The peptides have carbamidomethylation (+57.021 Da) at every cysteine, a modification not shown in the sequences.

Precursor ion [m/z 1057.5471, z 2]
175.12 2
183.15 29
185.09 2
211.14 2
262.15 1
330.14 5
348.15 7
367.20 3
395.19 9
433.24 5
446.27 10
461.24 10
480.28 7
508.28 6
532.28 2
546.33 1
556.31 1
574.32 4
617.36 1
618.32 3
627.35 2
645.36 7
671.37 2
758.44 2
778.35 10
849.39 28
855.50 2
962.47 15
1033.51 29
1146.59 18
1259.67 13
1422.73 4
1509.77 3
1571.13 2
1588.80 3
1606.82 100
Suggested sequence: (-17.03)-QSVPIPSYLIAIACGDLASR (confidence 99%)
Mods: cyclisation to pyroglutamate on the N-terminus; Molecular formula: C94H152N24O29S; Error: -3.8 ppm; Bonds covered: 14 of 19; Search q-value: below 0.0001; Protein match: Leukotriene A4 hydrolase (M01 family) (G4M023); Organism: Schistosoma mansoni; Neutral mass: 2113.080 Da; Stretches of unproven order: Q1-P4, G15-D16, L17-A18
Matched peaks: y1 = 175.12 | y2 = 262.15 | y4 = 446.27 | y6 = 618.32 | y7 = 778.35 | y8 = 849.39 | y9 = 962.47 | y10 = 1033.51 | y11 = 1146.59 | y12 = 1259.67 | y13 = 1422.73 | y14 = 1509.77 | y15 = 1606.82 | b4 = 395.19 | b5 = 508.28 | y15-H2O = 1588.80 | a4 = 367.20 | a5 = 480.28 | PI-CO internal = 183.15 | PS internal = 185.09 | PI internal = 211.14 | PSY-H2O internal = 330.14 | PSY internal = 348.15 | IPSY internal = 461.24 | PSYLI internal = 574.32 | PSYLIA internal = 645.36 | PIPSYL internal = 671.37

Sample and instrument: The origin of the sample is Schistosoma mansoni. The sample: material: esophageal fragment of adult worm; time: adult, 45 days after mouse infection. The protease here was trypsin. The mass spectrometer was Q Exactive HF.